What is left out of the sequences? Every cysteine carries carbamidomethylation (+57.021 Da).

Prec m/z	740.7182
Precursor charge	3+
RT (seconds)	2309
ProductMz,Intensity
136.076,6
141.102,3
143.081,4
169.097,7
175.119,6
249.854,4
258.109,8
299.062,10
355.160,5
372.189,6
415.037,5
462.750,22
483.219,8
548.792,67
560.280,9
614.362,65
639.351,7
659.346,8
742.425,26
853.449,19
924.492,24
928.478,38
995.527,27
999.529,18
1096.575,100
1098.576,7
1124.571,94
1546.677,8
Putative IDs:
  AGEVGRSPVAAEPAGEQPISAAR | strong
Calculated mass: 2219.1295 Da; Precursor neutral mass: 2219.133 Da
Fragment ions: y1 (175.119); y6 (614.362); y7 (742.425); y9 (928.478); y10 (999.529); y11 (1096.575); y11^2+ (548.792); b3 (258.109); b9 (853.449); b10 (924.492); b10^2+ (462.750); b11 (995.527); b12 (1124.571); int PA-CO (141.102); int AA (143.081); int PA (169.097); int EQP (355.160); int PAGEQ (483.219)

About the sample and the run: For digestion, trypsin was used. Instrument = Q Exactive; fragmentation = HCD.